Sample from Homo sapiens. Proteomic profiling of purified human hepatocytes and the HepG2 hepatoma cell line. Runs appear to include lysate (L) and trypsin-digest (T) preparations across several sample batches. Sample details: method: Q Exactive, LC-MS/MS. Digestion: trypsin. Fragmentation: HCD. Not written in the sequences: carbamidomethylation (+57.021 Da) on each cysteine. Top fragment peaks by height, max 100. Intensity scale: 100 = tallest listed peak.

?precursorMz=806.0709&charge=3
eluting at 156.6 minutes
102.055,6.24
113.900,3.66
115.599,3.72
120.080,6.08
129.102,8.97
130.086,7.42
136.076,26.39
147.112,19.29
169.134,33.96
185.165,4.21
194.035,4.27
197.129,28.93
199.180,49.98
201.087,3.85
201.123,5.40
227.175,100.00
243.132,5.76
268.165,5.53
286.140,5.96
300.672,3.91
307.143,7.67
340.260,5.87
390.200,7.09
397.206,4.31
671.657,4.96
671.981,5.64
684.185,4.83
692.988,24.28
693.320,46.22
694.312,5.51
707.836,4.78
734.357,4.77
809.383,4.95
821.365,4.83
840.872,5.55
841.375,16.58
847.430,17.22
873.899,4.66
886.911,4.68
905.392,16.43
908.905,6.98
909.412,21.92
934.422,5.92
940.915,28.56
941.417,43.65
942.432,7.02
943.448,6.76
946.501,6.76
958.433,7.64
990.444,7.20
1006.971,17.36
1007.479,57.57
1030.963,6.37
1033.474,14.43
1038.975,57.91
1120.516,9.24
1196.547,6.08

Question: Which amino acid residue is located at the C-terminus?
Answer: Lysine, written K.

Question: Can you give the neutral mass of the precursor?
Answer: Subtract 1.00728 from the m/z and multiply the result by 3: 2415.191 Da.

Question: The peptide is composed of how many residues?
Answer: A total of 20 residues.

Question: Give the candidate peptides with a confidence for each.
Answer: LLIPVAEGM(+15.99)NEIWLRCDNEK
P(correct): 0.99
Could also be: none close

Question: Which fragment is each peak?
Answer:
- 227.175: b2
- 1038.975: y17^2
- 199.180: a2
- 693.320: y17^3 13C
- 941.417: y15^2 13C
- 940.915: y15^2
- 692.988: y17^3
- 147.112: y1
- 1006.971: y17-CH4SO^2
- 905.392: y14^2
- 1120.516: y8
- 129.102: y1-H2O
- 130.086: y1-NH3
- 990.444: y16^2
- 390.200: y3
- 102.055: imm. E
- 340.260: b3
- 840.872: y13^2
- 268.165: PVA internal
- 821.365: y6
- 397.206: PVAE internal